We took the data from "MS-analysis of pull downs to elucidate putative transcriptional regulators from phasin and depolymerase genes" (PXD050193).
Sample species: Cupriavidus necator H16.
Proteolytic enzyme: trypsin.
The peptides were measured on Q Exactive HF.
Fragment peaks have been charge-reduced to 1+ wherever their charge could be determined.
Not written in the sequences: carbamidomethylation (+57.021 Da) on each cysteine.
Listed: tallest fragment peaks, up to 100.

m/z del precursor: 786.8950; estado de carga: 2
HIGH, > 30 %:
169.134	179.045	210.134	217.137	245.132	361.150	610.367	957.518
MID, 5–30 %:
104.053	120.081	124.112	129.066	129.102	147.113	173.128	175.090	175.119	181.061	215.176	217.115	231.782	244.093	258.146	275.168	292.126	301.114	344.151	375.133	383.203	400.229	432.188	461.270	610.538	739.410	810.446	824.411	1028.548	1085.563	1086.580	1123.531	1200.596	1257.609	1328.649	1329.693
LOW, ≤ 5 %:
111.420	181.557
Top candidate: IMAGDGAFAEPLPQR
Assignment confidence: 99%
Mods: none; Calculated mass: 1571.7766 Da; Error: -0.7 ppm; Cleavages seen: 11 of 14; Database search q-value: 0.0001; Organism: Cupriavidus necator; Measured neutral mass: 1571.775 Da; Residues whose order the peaks leave open: I1-M2, P11-L12, P13-Q14
Identified fragments:
imm(M): 104.053
imm(F): 120.081
int AG: 129.066
y1: 175.119
a2: 217.137
int AGD: 244.093
b2: 245.132
int AGDG: 301.114
int MAGD: 375.133
y3-NH3: 383.203
y3: 400.229
y5: 610.367
y6: 739.410
y7: 810.446
y8: 957.518
y9: 1028.548
y10: 1085.563
y11: 1200.596
y12: 1257.609
y13: 1328.649